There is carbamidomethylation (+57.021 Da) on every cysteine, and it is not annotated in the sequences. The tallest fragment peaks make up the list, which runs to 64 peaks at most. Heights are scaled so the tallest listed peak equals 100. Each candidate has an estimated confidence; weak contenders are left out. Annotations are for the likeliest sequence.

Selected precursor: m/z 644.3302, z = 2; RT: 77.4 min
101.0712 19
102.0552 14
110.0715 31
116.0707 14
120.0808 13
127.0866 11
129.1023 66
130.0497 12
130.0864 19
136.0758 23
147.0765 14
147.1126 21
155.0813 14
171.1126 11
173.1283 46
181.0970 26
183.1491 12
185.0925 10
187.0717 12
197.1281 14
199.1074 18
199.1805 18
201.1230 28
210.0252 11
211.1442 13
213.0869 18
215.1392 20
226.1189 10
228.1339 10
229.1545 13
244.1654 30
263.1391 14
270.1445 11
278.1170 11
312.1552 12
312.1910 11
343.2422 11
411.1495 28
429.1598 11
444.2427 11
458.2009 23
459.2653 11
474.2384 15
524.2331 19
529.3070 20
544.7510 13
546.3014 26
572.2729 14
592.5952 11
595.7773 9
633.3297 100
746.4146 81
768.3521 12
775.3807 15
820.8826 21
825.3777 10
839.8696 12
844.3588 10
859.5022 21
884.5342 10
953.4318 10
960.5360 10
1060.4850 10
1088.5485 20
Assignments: y6 (633.3297); y7 (746.4146); b4-H2O (411.1495); y5 (546.3014); y8 (859.5022); y10 2+ (529.3070); b5-H2O (524.2331); imm Q (101.0712); y1 (147.0765); y1-NH3 (130.0497); internal PTL (312.1910); b4 (429.1598); y4 (459.2653); y2-H2O (228.1339); y9 (960.5360)
What it could be:
#1 DDPTLLSSGRVQ 0.99
Mass error: -0.6 ppm | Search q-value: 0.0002 | Protein: Protein-L-isoaspartate(D-aspartate) O-methyltransferase (PCMT1, P22061) | Location: 126-137 | Organism: Homo sapiens | Order not shown by the fragments: G9-V11

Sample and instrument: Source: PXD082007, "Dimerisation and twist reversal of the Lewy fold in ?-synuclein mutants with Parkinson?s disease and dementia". This one is from Homo sapiens. Recorded for this sample: material: brain; extract: sarkosyl-insoluble fraction; method: label-free LC-MS/MS, Q Exactive Plus. The digest was prepared with trypsin. Fragmentation mode: HCD.